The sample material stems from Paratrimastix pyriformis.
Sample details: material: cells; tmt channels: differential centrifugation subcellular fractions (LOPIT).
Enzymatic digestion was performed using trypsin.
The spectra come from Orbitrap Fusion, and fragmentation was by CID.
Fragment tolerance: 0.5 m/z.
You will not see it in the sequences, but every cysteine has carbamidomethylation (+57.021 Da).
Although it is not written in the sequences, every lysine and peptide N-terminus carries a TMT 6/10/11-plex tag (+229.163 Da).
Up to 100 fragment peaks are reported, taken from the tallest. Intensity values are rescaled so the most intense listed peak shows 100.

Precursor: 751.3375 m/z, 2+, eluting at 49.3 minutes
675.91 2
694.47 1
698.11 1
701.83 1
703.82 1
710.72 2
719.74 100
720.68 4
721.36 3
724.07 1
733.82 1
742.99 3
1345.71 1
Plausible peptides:
#1 M[Oxidation]MAAECAESTR 40%
#2 MM[Oxidation]AAECAESTR 20%
Measured neutral mass: 1500.660 Da
Marked peaks under the best match: nothing assigned